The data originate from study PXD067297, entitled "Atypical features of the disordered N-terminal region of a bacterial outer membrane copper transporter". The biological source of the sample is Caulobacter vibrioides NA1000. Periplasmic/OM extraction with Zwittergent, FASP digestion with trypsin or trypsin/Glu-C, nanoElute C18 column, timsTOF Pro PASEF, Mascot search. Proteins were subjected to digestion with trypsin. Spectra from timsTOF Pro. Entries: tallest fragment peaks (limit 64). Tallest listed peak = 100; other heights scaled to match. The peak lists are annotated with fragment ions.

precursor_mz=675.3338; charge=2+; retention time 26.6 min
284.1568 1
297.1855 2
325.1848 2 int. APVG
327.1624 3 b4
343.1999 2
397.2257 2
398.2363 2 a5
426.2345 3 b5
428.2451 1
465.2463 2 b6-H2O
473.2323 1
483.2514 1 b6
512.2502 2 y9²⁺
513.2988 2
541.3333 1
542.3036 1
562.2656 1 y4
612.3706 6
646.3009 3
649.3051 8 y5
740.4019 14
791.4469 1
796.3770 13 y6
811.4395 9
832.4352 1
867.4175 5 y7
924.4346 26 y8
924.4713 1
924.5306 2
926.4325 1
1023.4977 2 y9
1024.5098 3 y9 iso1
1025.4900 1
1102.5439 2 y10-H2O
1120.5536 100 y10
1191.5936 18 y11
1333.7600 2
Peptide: SAAPVGAFSC[Carbamidomethyl]QVR, 0.99
Chemical formula: C57H92N18O18S; Monoisotopic mass: 1348.6558 Da; Explained intensity: 77%; Bond coverage: 8 of 12; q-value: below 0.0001; Source protein: OAR protein (CCNA_00974, A0A0H3C6X0); Protein positions: 683-695; Order not shown by the fragments: S1-A2, C10-R13